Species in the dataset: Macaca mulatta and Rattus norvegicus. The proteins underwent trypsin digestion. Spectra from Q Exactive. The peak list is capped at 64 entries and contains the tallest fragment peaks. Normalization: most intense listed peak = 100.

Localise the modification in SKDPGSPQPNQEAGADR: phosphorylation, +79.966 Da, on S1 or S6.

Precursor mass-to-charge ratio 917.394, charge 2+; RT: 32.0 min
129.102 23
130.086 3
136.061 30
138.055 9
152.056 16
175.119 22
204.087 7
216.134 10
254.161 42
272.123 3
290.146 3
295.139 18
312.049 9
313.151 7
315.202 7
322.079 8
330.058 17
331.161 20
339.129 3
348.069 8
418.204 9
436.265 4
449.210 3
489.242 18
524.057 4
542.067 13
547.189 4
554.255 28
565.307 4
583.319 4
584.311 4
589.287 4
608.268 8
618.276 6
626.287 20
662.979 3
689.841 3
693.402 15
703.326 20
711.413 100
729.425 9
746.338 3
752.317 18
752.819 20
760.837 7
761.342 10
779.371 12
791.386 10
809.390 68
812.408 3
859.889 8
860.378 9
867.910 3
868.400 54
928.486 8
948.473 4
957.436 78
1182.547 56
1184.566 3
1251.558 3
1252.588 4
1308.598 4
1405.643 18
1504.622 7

Answer: S6 (SKDPGS[+79.9663]PQPNQEAGADR). When tested against b2 at 216.134, b3 at 331.161 and y14^2 at 752.317, the placement at S6 holds and the placement at S1 does not.

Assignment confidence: 99%
Peak labels:
mz,ion
175.119,y1
290.146,y2
418.204,y4
489.242,y5
746.338,y7
860.378,y8
957.436,y9
1182.547,y11
752.317,y14^2
216.134,b2
331.161,b3
1251.558,y12-H3PO4
626.287,y12-H3PO4^2
1308.598,y13-H3PO4
1405.643,y14-H3PO4
703.326,y14-H3PO4^2
760.837,y15-H3PO4^2
313.151,b3-H2O
554.255,b6-H3PO4
779.371,b8-H3PO4
868.400,precursor-H3PO4^2
322.079,internal PGS[+79.9663]
547.189,internal PGS[+79.9663]PQ
752.819,y14^2 13C
761.342,y15-H3PO4^2 13C